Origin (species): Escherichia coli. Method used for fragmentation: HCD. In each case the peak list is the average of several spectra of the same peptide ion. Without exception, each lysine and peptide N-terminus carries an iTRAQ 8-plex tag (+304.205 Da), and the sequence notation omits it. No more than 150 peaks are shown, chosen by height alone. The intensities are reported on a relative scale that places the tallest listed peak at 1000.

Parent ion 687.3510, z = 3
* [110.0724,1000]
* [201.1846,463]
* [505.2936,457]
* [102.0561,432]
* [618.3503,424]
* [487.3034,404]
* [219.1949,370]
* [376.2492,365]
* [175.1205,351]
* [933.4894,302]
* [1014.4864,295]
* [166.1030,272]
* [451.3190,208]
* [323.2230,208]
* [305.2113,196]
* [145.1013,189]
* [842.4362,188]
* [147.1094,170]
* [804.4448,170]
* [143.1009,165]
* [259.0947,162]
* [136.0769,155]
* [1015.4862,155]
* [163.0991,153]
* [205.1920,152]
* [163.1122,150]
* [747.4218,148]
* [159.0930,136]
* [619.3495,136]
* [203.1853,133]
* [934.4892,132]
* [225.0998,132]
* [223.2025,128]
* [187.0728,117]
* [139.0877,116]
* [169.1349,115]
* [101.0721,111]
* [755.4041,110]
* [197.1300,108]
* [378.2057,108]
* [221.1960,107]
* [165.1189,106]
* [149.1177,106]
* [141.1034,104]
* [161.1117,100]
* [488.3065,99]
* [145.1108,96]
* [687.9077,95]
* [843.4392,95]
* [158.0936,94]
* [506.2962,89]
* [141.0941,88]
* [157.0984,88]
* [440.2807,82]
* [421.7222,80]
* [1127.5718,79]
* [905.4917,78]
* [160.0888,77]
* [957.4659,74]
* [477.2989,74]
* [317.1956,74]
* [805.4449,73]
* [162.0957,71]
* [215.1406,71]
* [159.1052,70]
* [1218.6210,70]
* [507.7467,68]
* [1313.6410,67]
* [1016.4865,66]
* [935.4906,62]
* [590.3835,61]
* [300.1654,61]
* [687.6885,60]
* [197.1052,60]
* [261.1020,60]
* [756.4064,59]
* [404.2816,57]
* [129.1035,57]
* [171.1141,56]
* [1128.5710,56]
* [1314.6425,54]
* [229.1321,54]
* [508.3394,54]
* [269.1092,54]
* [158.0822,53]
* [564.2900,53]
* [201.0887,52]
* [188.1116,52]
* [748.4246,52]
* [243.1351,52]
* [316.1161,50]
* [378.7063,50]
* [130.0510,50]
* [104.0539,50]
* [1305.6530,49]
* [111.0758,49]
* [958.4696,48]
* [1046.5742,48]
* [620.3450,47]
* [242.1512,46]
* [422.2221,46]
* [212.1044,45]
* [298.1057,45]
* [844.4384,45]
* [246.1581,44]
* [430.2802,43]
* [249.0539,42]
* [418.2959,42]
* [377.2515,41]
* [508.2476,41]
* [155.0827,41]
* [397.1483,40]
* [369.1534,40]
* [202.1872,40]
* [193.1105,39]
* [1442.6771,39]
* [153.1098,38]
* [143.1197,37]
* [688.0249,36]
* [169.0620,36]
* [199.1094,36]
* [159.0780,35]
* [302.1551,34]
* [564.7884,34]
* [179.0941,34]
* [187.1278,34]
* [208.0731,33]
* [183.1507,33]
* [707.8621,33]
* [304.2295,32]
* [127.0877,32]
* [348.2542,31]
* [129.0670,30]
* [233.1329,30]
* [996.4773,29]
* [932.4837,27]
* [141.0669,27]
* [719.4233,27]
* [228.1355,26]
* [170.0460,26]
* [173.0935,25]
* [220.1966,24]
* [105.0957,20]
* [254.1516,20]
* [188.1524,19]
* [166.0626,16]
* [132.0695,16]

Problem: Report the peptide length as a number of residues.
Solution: Number of residues: 17.

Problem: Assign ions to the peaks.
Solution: y(1) +R 175.1205; y(2) +A 246.1581; y(3) +A 317.1956; y(4) +L 430.2802; y(5) +G 487.3034; y(6) +M 618.3503; y(7) +H 755.4041; y(7)^2 378.2057; y(8) +S 842.4362; y(8)^2 421.7222; y(9) +D 957.4659; y(10) +G 1014.4864; y(10)^2 507.7467; y(11) +I 1127.5718; y(11)^2 564.2900; y(13) +GE 1313.6410; b(1) +A 376.2492; b(2) +E 505.2936; b(4) +IE 747.4218; b(5) +G 804.4448; b(6) +E 933.4894; b(7) +I 1046.5742; b(9) +GD 1218.6210; b(10) +S 1305.6530; y(1)-NH3 158.0936; y(2)-NH3 229.1321; y(3)-NH3 300.1654; y(10)-H2O 996.4773; a(1) 348.2542; a(2) 477.2989; a(3) 590.3835; a(4) 719.4233; a(6) 905.4917; IG-CO internal 143.1197; EG-CO internal 159.0780; EG-H2O internal 169.0620; IG internal 171.1141; EG internal 187.0728; SH-CO internal 197.1052; EI-CO internal 215.1406; SH internal 225.0998; GLA internal 242.1512; EI internal 243.1351; HM internal 269.1092; EGE-H2O internal 298.1057; MGL internal 302.1551; EGE internal 316.1161; GDSH internal 397.1483; imm E 102.0561; imm M 104.0539; imm H 110.0724; tag ion 305.2113; imm H iso1 111.0758; b(1) iso1 377.2515; y(7)^2 iso1 378.7063; y(8)^2 iso1 422.2221; y(5) iso1 488.3065; b(2) iso1 506.2962; y(10)^2 iso1 508.2476; y(11)^2 iso1 564.7884; y(6) iso1 619.3495; y(6) iso2 620.3450; b(4) iso1 748.4246; y(7) iso1 756.4064; b(5) iso1 805.4449; y(8) iso1 843.4392; y(8) iso2 844.4384; b(6) iso1 934.4892; b(6) iso2 935.4906; y(9) iso1 958.4696; y(10) iso1 1015.4862; y(10) iso2 1016.4865; y(11) iso1 1128.5710; y(13) iso1 1314.6425

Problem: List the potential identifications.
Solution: AEIEGEIGDSHMGLAAR - 0.99

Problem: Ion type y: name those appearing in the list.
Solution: y1, y2, y3, y4, y5, y6, y7, y8, y9, y10, y11 and y13.

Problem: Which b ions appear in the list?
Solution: b1, b2, b4, b5, b6, b7, b9 and b10.

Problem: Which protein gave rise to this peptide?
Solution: Protein RecA (recA, P0A7G6), residues 154 to 170.

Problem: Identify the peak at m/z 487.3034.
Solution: m/z 487.3034 is y(5): the last 5 residues (GLAAR), charge 1+.